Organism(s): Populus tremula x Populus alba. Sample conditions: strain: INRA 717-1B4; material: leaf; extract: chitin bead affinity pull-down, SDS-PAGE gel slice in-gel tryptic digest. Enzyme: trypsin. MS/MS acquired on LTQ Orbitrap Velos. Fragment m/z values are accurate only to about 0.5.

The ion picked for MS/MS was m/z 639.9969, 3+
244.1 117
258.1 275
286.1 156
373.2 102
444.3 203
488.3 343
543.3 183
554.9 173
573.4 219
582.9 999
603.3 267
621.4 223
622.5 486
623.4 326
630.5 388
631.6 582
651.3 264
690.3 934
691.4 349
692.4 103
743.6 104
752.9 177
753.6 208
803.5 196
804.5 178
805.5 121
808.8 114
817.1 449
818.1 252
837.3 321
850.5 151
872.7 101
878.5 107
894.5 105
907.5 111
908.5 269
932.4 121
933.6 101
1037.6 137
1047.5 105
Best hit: [+57.0215]-DLKEISKDEISDALER 0.60; or D[+57.0215]LKEISKDEISDALER 0.10
Localization is not certain.
Ion assignments (top candidate): a2 at 258.1 | y4 at 488.3 | b4 at 543.3 | y15^3 at 582.9 | y5 at 603.3 | y11^2 at 631.6 | y6 at 690.3 | y6 13C at 691.4 | y13^2 at 752.9 | y7 at 803.5 | y14^2 at 817.1 | b15^2 at 872.7 | y8 at 932.4 | y9 at 1047.5